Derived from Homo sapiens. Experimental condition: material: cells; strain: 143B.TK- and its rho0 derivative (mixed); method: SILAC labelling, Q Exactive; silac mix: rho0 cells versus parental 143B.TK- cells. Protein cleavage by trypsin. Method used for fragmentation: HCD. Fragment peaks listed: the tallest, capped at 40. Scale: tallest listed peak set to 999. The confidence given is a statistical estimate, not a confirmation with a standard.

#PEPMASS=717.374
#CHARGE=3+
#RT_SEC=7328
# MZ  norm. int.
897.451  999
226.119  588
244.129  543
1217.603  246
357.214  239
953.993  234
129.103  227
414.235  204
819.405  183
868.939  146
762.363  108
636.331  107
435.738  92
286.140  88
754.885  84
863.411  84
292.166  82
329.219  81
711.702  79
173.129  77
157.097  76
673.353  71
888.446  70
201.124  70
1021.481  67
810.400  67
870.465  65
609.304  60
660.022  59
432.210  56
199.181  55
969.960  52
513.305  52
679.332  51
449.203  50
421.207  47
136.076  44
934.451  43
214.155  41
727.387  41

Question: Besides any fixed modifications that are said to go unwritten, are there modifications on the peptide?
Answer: Yes. Modification entry: carbamylation on the N-terminus.

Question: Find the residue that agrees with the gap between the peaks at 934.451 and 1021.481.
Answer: The gap is 87.030, which matches serine (S), residue mass 87.032.

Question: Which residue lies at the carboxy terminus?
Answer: K (lysine).

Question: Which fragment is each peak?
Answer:
762.363: y7
863.411: y8
432.210: y8^2+
934.451: y9
1021.481: y10
1217.603: y12
609.304: y12^2+
673.353: y13^2+
754.885: y14^2+
819.405: y15^2+
868.939: y16^2+
897.451: y17^2+
953.993: y18^2+
636.331: y18^3+
244.129: b2
357.214: b3
414.235: b4
513.305: b5
129.103: y1-18
810.400: y15-18^2+
888.446: y17-18^2+
226.119: b2-18
329.219: a3
711.702: precursor-17^3+
157.097: internal GV
286.140: internal GVE
292.166: internal YK
421.207: internal EYK
449.203: internal GVEY
136.076: Y immonium

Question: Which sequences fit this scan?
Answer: [Carbamyl]-SLIGVEYKPVSATGAEDKDK, 0.99